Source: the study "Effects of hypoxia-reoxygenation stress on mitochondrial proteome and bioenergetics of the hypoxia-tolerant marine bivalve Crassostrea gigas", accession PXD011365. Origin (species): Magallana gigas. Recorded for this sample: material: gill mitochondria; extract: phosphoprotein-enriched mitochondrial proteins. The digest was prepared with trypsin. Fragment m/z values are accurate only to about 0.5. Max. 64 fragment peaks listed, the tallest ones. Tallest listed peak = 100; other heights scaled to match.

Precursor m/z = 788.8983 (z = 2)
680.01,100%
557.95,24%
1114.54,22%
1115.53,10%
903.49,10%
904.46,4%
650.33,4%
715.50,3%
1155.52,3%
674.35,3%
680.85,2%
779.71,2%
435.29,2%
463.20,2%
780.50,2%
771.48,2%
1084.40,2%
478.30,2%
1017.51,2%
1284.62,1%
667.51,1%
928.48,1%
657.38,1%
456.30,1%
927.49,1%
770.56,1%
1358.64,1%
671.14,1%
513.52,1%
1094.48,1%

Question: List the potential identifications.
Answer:
- FAPFPNPGVGDFVGR: 99%

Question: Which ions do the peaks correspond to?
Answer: 478.30 is y4; 650.33 is y6 +GD; 903.49 is y9 +PGV; 1114.54 is y11 +PN; 557.95 is y11++; 680.01 is y13++ +PF; 715.50 is y14++ +A; 463.20 is b4; 674.35 is b6 +PN; 927.49 is b9 +PGV; 435.29 is a4; 779.71 is precursor-H2O++; 904.46 is y9 iso1; 1115.53 is y11 iso1

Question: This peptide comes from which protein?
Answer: Polypeptide N-acetylgalactosaminyltransferase (A0A8W8KSF5), residues 419 to 433; it is shared, with other genes numbering 2.